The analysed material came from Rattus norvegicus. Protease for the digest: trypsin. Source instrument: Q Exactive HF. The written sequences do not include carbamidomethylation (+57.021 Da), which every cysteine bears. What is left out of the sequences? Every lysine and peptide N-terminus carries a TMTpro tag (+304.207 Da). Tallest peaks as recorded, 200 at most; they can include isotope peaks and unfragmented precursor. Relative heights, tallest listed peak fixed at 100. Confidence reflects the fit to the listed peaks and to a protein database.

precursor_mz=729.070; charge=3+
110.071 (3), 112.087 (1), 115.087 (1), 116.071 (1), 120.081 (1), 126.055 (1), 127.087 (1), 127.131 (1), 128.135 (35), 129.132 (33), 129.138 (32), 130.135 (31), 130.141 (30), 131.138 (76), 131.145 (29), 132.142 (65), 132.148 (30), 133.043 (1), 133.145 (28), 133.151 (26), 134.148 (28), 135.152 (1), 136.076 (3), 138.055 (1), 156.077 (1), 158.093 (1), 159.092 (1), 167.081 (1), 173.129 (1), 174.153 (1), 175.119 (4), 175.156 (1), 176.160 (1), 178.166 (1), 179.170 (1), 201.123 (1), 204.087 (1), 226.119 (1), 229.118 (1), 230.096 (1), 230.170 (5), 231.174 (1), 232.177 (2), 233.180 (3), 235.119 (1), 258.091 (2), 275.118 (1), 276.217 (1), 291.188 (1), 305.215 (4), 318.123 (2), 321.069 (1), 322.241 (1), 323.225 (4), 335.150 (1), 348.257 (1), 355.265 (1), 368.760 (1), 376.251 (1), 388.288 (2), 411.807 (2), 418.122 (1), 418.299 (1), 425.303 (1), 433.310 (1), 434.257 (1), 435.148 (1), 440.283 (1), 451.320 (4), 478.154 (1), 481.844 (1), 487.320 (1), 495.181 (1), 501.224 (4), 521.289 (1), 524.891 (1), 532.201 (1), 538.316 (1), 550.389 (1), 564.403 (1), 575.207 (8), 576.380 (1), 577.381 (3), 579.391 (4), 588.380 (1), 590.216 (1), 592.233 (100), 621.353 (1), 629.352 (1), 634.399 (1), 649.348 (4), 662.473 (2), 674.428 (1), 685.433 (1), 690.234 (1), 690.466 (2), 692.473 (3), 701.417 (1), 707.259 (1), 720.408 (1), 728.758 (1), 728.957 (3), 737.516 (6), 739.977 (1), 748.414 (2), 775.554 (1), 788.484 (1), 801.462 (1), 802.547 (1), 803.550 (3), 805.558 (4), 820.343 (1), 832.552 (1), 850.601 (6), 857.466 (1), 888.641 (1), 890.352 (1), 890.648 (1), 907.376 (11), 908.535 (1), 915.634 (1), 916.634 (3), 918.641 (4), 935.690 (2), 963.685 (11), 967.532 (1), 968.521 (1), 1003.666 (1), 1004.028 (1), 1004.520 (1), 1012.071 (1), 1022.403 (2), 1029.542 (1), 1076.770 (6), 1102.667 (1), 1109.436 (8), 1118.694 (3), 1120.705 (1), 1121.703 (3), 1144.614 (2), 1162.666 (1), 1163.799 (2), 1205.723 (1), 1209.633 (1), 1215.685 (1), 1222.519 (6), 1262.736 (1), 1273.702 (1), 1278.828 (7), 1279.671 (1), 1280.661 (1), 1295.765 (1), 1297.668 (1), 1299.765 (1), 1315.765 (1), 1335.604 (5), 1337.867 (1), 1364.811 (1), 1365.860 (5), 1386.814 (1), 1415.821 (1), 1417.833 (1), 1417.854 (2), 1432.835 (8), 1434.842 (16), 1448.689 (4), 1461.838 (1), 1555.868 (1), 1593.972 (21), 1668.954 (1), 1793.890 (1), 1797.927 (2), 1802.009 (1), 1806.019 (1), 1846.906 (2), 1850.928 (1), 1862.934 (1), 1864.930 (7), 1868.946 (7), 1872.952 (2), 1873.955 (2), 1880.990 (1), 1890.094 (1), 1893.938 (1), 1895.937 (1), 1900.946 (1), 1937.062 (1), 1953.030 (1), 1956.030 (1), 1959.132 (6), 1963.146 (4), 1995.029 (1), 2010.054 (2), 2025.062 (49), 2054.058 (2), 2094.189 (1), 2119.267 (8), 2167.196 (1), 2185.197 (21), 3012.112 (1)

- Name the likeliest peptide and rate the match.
  1. KILISDSLDPCCR	near certain, 99%

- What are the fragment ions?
  592.233 y4 | 131.138 reporter ion | 132.142 reporter ion | 128.135 reporter ion | 129.132 reporter ion | 129.138 reporter ion | 130.135 reporter ion | 130.141 reporter ion | 132.148 reporter ion | 131.145 reporter ion | 134.148 reporter ion | 133.145 reporter ion | 133.151 reporter ion | 1593.972 b9 | 2185.197 precursor | 907.376 y7 | 963.685 b3 | 1109.436 y9 | 575.207 y4-NH3 | 1278.828 b6 | 850.601 b2 | 1076.770 b4 | 737.516 b1 | 1222.519 y10 | 1335.604 y11 | 1365.860 b7 | 1448.689 y12 | 305.215 tag ion | 175.119 y1 | 935.690 a3 | 1163.799 b5 | 1022.403 y8 | 258.091 internal PC | 318.123 y2-NH3 | 707.259 y5 | 478.154 y3-NH3 | 335.150 y2 | 690.234 y5-NH3 | 230.096 internal PC-CO | 133.043 imm C(cam) | 739.977 b8 2+ | 674.428 b7-H2O 2+ | 418.122 internal PCC | 158.093 y1-NH3 | 820.343 y6 | 1337.867 a7 | 788.484 b9-H2O 2+ | 495.181 y3 | 112.087 imm R-NH3 | 173.129 internal IS-CO | 201.123 internal IS | 127.131 reporter ion | 321.069 internal CC | 229.118 internal LD | 135.152 reporter ion | 890.352 y7-NH3

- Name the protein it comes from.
  D-3-phosphoglycerate dehydrogenase (Phgdh, O08651), residues 8 to 20.

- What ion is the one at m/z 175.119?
  m/z 175.119 is due to y1, that is, the last residue (R), charge 1+.

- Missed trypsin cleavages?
  1 missed, following K1.

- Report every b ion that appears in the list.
  b1, b2, b3, b4, b5, b6, b7, b8 and b9.